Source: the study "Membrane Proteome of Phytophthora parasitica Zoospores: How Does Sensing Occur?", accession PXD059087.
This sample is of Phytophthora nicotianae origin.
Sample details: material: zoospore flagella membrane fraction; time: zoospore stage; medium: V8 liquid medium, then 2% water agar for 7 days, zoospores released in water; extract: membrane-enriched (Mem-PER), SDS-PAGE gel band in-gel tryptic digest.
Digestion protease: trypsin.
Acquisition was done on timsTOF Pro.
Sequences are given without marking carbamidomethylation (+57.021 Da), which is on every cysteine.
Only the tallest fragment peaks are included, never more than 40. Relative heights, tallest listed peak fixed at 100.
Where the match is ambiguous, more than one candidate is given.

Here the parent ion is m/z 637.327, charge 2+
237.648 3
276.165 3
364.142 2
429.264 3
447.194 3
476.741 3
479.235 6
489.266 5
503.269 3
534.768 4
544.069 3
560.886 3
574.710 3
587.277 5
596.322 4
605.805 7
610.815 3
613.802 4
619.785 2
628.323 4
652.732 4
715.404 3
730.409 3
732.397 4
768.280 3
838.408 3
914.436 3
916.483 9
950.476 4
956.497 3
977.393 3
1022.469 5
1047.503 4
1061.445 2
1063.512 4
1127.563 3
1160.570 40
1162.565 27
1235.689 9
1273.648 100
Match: IPM[Oxidation]DAIGAEVNK (near certain, 99%)
Mods: oxidation on M3
Calculated monoisotopic mass: 1272.6384 Da
Protein match: glycine--tRNA ligase (AM587_10014670, W2LYJ4)
Precursor neutral mass: 1272.639 Da
Annotated peaks: 447.194: internal M[Oxidation]DAI; 489.266: y4; 628.323: prec-H2O++; 730.409: y7; 914.436: b9; 916.483: y9; 1063.512: y10; 1127.563: b11; 1160.570: y11; 1273.648: prec